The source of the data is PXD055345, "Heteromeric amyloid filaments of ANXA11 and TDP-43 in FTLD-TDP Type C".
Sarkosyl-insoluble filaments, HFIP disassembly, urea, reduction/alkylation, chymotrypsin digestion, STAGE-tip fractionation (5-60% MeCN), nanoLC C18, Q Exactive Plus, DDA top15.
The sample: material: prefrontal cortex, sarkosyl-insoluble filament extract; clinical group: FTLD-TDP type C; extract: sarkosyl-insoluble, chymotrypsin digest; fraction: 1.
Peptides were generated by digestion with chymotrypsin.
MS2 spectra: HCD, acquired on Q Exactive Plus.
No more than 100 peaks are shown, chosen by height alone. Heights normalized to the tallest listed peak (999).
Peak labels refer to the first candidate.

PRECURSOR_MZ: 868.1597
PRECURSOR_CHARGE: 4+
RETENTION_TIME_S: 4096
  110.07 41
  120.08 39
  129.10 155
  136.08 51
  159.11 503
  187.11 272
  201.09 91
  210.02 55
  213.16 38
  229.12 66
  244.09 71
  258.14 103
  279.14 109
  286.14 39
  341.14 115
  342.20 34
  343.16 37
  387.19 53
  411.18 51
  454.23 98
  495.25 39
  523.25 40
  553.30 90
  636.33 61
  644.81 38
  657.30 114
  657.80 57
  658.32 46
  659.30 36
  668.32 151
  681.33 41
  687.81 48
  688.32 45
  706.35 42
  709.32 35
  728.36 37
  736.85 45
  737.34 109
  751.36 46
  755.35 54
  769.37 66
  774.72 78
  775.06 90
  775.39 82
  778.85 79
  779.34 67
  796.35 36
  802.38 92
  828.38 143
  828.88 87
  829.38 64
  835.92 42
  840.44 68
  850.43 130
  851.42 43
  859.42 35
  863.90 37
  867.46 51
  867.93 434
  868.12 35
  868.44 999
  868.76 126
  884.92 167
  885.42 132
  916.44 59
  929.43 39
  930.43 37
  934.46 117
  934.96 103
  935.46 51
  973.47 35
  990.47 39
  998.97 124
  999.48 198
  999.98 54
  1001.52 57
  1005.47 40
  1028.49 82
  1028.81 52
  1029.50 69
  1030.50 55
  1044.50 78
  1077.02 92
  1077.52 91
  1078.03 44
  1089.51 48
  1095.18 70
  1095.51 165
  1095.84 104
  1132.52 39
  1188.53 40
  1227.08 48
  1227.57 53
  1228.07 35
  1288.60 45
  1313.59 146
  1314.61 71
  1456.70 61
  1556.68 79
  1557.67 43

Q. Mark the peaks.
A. 495.25 (y4+), 681.33 (y6+ +GE), 796.35 (y7+ +D), 1313.59 (y11+), 657.30 (y11++), 1556.68 (y13+ +NE), 778.85 (y13++), 828.38 (y14++ +V), 884.92 (y15++ +L), 934.46 (y16++ +V), 998.97 (y17++ +E), 1077.02 (y19++ +GV), 1227.08 (y23++), 1028.49 (y29+++), 1095.18 (y31+++ +AE), 187.11 (b2+ +SV), 258.14 (b3+ +A), 387.19 (b4+ +E), 916.44 (b9+), 1188.53 (b13+), 659.30 (b14++ +E), 687.81 (b15++ +G), 737.34 (b16++ +V), 990.47 (y17-NH3++), 1132.52 (y20-H2O++), 769.37 (b8-H2O+), 999.48 (b10-H2O+), 159.11 (a2+), 863.90 (prec-NH3++++), 201.09 (internal-AE), 213.16 (internal-VL), 229.12 (internal-VE), 244.09 (internal-NE), 286.14 (internal-EGV), 341.14 (internal-NEP), 342.20 (internal-EVL), 343.16 (internal-VNE), 136.08 (immonium Y), 657.80 (y11++ isotope), 828.88 (y14++ isotope), 829.38 (y14++ 2nd isotope), 885.42 (y15++ isotope), 934.96 (y16++ isotope), 935.46 (y16++ 2nd isotope), 1077.52 (y19++ isotope), 1078.03 (y19++ 2nd isotope), 1095.51 (y31+++ isotope), 1095.84 (y31+++ 2nd isotope)

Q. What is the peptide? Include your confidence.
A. SVAEASKNETGGGEGVEVLVNEPYEKDGEKGQY
Confidence: firm
Not ruled out: none close

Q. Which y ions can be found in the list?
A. y4, y6, y7, y11, y13, y14, y15, y16, y17, y19, y23, y29 and y31.

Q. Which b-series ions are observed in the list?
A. b2, b3, b4, b9, b13, b14, b15 and b16.